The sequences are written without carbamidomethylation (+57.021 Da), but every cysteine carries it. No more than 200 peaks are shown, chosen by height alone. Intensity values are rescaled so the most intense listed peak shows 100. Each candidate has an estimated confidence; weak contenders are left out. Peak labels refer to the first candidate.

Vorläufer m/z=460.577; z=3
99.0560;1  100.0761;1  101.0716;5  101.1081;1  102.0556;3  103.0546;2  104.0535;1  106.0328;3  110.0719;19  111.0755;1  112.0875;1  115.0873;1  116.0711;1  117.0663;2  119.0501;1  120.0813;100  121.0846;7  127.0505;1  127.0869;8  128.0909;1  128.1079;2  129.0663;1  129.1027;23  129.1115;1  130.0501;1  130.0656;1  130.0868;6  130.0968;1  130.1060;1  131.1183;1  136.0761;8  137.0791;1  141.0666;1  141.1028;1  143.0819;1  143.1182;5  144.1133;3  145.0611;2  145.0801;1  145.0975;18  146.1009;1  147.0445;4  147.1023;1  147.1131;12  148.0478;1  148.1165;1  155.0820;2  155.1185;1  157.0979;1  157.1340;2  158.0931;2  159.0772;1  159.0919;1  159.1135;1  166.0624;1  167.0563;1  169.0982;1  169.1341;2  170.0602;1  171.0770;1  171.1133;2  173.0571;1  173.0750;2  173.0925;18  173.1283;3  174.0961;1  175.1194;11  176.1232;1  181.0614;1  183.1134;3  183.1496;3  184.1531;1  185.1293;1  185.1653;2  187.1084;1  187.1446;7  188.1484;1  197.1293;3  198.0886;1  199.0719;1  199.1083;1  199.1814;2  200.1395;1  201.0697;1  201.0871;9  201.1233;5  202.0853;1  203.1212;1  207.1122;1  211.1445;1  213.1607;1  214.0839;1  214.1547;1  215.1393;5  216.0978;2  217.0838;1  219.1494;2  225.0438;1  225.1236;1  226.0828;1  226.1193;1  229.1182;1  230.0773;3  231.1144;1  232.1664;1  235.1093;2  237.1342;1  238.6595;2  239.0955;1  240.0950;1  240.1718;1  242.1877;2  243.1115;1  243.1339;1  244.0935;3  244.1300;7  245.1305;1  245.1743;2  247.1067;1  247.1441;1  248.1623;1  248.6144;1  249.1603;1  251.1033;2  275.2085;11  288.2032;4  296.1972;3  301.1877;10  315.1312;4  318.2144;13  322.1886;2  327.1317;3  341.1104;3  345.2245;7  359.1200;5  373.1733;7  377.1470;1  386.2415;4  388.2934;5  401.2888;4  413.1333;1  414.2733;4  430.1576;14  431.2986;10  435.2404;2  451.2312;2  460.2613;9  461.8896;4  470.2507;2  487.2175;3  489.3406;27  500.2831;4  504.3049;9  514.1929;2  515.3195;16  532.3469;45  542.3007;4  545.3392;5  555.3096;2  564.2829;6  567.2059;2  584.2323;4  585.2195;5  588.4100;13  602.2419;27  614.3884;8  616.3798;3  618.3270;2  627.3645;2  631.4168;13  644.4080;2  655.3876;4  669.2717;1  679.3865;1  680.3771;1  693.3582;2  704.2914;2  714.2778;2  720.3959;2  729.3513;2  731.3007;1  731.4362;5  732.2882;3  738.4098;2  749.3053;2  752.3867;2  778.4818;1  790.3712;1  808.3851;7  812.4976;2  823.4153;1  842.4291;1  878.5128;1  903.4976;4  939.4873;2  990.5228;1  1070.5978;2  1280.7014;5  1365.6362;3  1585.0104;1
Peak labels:
101.1081	Imm-K
102.0556	Imm-E
115.0873	internal AA-CO
120.0813	Imm-F
121.0846	Imm-F 13C
129.1027	y1-H2O
130.0868	y1-NH3
143.0819	internal AA
145.0975	a2
146.1009	a2 13C
147.1131	y1
148.1165	y1 13C
155.0820	b2-H2O
173.0925	b2
173.1283	internal VT-CO
174.0961	b2 13C
183.1134	internal VT-H2O
187.1446	internal TL-CO
188.1484	internal TL-CO 13C
197.1293	internal TL-H2O
201.0871	internal AE
201.1233	internal VT
215.1393	internal TL
216.0978	internal EN-CO
219.1494	internal FV-CO
226.0828	internal EN-H2O
226.1193	b3-H2O
230.0773	internal ND
244.0935	internal EN
244.1300	b3
245.1305	b3 13C
247.1441	internal FV
301.1877	y2-NH3
315.1312	internal AEN
318.2144	y2
341.1104	internal END-H2O
359.1200	internal END
373.1733	b4
377.1470	internal NDF
386.2415	internal TLK(+43.01)
414.2733	y3-NH3
430.1576	internal AEND
431.2986	y3
487.2175	b5
515.3195	y4-NH3
532.3469	y4
584.2323	b6-H2O
585.2195	b6-NH3
602.2419	b6
614.3884	y5-NH3
631.4168	y5
731.3007	b7-H2O
732.2882	b7-NH3
749.3053	b7
778.4818	y6
990.5228	y8-NH3
Call: TAAENDFVTLK(+43.01)K (fairly confident, 90%)
Mods: carbamylation on K11; Elemental formula: C60H98N16O21; Monoisotopic mass: 1378.7092 Da; Backbone bonds with an ion: 10 of 11; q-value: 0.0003; Source protein: Keratin, type II cytoskeletal 2 epidermal (KRT2, P35908); Position in protein: 276-287; Observed mass: 1378.709 Da

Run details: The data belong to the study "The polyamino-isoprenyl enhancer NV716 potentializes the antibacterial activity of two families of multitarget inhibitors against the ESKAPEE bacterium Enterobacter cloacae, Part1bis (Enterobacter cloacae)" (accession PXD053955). The sample comes from Enterobacter cloacae. Conditions of this sample: strain: ATCC 23355; material: cell lysate; extract: streptavidin enrichment of click-labelled proteins. Digestion protease: trypsin. Note that the instrument was Q Exactive Plus. Fragment m/z values are singly charged equivalents where a charge could be assigned, and as recorded otherwise.